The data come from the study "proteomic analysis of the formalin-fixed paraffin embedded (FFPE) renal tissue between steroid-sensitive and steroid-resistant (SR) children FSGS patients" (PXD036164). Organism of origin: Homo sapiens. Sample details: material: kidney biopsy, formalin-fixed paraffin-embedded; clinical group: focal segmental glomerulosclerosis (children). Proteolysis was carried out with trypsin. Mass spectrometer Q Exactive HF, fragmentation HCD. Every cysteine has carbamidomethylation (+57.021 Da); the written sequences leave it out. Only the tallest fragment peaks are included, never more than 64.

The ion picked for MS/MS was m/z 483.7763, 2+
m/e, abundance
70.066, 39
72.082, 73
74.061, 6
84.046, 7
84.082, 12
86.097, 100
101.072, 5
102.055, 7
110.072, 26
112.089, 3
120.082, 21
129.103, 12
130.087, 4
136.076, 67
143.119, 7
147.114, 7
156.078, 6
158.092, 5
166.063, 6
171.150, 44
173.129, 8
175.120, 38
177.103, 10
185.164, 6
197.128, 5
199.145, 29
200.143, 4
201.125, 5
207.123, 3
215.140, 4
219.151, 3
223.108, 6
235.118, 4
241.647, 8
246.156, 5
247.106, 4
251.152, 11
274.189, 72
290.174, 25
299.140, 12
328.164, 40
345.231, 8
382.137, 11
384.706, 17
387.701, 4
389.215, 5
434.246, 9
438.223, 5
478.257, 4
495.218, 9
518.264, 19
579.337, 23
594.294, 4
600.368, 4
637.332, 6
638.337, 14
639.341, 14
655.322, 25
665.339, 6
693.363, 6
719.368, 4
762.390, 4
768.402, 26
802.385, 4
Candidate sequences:
  VVLHEDVR, probability 99%
Chemical formula: C42H71N13O13
Monoisotopic mass: 965.5294 Da
Intensity explained: 58%
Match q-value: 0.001
From protein: Medium-chain acyl-CoA ligase ACSF2, mitochondrial (ACSF2, Q96CM8)
Protein positions: 92-99
Species: Homo sapiens
Specificity: one end was not made by the enzyme
Peak identities: immonium V at 72.082 | immonium E-H2O at 84.046 | immonium L/I at 86.097 | immonium E at 102.055 | immonium H at 110.072 | immonium R-NH3 at 112.089 | y1-NH3 at 158.092 | a2 at 171.150 | y1 at 175.120 | b2 at 199.145 | LH internal at 251.152 | y2 at 274.189 | y5++ at 328.164 | HED internal at 382.137 | y6++ at 384.706 | y3 at 389.215 | y7++ at 434.246 | y4 at 518.264 | y5 at 655.322 | b6 at 693.363 | y6 at 768.402